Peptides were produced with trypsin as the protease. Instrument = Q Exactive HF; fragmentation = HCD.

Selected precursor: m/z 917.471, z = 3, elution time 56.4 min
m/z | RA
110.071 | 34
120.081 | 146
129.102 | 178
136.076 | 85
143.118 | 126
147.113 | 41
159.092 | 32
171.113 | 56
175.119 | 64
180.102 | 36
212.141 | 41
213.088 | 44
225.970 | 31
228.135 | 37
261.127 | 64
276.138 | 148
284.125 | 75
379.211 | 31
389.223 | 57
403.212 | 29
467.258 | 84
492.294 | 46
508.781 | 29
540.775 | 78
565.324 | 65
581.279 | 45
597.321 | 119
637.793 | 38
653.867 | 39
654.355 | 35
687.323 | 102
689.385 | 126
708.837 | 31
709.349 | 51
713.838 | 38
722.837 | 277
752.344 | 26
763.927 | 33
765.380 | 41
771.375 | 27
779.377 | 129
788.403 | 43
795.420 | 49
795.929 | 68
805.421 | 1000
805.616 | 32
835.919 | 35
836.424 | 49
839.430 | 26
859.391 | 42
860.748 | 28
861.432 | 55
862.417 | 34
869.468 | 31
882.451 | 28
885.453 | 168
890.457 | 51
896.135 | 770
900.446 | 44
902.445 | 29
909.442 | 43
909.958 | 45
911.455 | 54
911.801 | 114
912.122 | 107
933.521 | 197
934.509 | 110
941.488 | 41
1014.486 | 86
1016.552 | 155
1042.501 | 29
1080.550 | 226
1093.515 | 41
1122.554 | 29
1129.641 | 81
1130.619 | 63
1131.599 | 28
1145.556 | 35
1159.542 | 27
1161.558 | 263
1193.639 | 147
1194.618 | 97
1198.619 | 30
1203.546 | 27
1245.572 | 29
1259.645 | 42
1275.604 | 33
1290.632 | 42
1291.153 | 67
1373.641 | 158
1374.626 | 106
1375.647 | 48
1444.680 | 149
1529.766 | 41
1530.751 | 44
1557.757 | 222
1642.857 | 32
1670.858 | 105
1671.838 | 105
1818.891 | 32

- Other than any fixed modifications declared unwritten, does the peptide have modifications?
  Yes: oxidation on M17.

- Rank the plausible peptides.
  AVGESAVRDEFPDAIIM(ox)KPSEIFGR [strong, 90%]

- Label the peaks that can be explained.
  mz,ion
805.421,y(7)
896.135,prec-CH4SO 3+
722.837,b(14) 2+
1161.558,b(11)
1080.550,y(9)
1557.757,b(15)
933.521,y(8)
885.453,b(9)
1373.641,b(13)
1016.552,y(9)-CH4SO
1444.680,b(14)
276.138,internal-M(ox)K
1193.639,y(10)
120.081,Imm-F
779.377,b(15) 2+
689.385,y(12) 2+
143.118,a(2)
597.321,y(10) 2+
911.801,prec-NH3 3+
1670.858,b(16)
687.323,b(13) 2+
1014.486,b(10)
467.258,y(8) 2+
1129.641,y(10)-CH4SO
540.775,y(9) 2+
284.125,internal-PDA
795.929,y(14) 2+ isotope
565.324,y(10)-CH4SO 2+
261.127,internal-IM(ox)
175.119,y(1)
389.223,internal-IM(ox)K
171.113,b(2)
911.455,prec-H2O 3+
836.424,b(16) 2+ isotope
795.420,y(14) 2+
492.294,y(4)
581.279,b(11) 2+
900.446,b(17)-H2O 2+
213.088,internal-PD
909.442,b(17) 2+
788.403,y(7)-NH3
1290.632,y(23) 2+
1529.766,a(15)
653.867,y(11) 2+
713.838,b(14)-H2O 2+
228.135,b(3)
835.919,b(16) 2+
379.211,y(3)
508.781,y(9)-CH4SO 2+
403.212,y(7) 2+